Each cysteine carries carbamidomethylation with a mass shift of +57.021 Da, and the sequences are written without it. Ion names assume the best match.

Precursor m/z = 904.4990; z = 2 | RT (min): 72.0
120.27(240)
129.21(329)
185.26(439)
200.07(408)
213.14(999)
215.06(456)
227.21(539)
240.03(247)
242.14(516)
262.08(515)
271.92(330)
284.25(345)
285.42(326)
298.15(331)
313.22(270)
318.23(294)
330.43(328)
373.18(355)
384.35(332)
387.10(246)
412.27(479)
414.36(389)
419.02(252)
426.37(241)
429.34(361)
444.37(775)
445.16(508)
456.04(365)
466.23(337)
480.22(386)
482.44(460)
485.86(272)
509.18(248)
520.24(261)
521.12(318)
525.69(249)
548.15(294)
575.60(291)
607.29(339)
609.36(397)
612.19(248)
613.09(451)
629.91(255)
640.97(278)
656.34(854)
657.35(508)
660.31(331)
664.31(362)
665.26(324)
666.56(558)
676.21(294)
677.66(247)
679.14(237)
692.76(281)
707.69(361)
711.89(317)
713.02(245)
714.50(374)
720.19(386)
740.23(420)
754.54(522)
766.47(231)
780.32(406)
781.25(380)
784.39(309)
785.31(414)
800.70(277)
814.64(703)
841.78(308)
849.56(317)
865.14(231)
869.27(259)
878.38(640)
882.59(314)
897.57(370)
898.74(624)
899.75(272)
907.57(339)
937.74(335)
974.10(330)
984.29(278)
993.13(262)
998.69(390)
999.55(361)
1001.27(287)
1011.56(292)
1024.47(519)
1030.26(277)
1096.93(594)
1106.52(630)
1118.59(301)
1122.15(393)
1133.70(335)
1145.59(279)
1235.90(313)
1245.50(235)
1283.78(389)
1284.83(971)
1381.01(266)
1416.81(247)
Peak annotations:
y4	444.37
y6 +PD	656.34
y7 +Q	784.39
y8 +I	897.57
y9 +T	998.69
y12 +GDL	1283.78
b2 +LV	213.14
b3 +A	284.25
b4 +Q	412.27
y7-H2O	766.47
a2	185.26
Sequence: LVAQIGDLTIQPDTPAR
Match confidence: 0.99
Modifications: none | Molecular formula: C79H134N22O26 | Calculated mass: 1806.9840 Da | Share of listed intensity explained: 15% | Cleavages seen: 9 of 16 | Precursor neutral mass: 1806.983 Da

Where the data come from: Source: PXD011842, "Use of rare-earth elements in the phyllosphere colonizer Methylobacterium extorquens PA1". This sample is of Methylorubrum extorquens PA1 origin. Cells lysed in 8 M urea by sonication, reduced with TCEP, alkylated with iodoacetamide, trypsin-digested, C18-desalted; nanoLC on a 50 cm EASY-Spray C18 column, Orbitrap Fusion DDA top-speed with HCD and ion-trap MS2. Digestion was done with trypsin. Which instrument and fragmentation? Orbitrap Fusion and HCD. Fragment tolerance: 0.5 m/z.